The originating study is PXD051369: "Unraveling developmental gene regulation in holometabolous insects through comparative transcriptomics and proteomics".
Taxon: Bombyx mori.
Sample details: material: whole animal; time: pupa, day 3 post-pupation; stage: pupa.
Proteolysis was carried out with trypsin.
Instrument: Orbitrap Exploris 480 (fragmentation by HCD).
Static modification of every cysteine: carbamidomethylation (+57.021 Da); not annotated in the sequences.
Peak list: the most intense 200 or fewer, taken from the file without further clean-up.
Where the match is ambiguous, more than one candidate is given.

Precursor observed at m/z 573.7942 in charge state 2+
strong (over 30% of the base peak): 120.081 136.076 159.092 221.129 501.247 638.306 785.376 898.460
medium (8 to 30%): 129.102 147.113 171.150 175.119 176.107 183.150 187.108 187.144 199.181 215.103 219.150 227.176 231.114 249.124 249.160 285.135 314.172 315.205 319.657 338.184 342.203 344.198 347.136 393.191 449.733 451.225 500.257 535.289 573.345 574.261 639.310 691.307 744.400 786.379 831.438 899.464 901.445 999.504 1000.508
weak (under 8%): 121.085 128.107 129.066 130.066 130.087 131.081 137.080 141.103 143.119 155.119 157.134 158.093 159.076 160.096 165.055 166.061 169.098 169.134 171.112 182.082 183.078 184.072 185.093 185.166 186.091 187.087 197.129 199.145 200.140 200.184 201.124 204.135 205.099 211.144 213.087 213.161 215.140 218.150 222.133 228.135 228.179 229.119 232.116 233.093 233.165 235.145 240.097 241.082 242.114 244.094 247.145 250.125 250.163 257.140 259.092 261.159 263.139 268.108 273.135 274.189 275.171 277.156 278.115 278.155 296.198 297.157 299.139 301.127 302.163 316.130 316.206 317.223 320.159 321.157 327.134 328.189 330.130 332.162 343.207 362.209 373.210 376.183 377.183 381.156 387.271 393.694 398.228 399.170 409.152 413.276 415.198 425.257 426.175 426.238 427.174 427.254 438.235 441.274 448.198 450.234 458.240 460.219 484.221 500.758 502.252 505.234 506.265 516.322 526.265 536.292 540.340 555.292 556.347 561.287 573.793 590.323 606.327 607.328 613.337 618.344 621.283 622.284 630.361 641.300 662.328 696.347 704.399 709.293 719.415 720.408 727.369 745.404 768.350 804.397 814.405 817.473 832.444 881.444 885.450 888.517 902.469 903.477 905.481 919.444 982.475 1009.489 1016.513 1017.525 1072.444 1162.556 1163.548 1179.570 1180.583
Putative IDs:
* FTLFHYYR | firm, 99%
Monoisotopic mass: 1145.5658 Da | Error: +7.0 ppm | Backbone bonds with an ion: 7 of 7 | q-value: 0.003 | Precursor neutral mass: 1145.574 Da | Peptide ends: one end was not made by the enzyme | Residues whose order the peaks leave open: none
Ion assignments:
mz,ion
120.08,imm F
121.09,imm F iso1
136.08,imm Y
137.08,imm Y iso1
158.09,y1-NH3
175.12,y1
187.14,TL-CO internal
197.13,TL-H2O internal
215.14,TL internal
221.13,a2
222.13,a2 iso1
231.11,b2-H2O
232.12,b2-H2O iso1
233.17,LF-CO internal
249.12,b2
250.13,b2 iso1
257.14,FH-CO internal
261.16,LF internal
285.14,FH internal
299.14,YY-CO internal
319.66,y4++
320.16,y4++ iso1
321.16,y2-NH3
327.13,YY internal
338.18,y2
344.20,b3-H2O
362.21,b3
393.19,y5++
393.69,y5++ iso1
448.20,FHY internal
449.73,y6++
450.23,y6++ iso1
484.22,y3-NH3
500.26,y7++
500.76,y7++ iso1
501.25,y3
502.25,y3 iso1
561.29,LFHY internal
573.79,p++
621.28,y4-NH3
622.28,y4-NH3 iso1
638.31,y4
639.31,y4 iso1
768.35,y5-NH3
785.38,y5
786.38,y5 iso1
898.46,y6
899.46,y6 iso1
982.48,y7-NH3
999.50,y7
1000.51,y7 iso1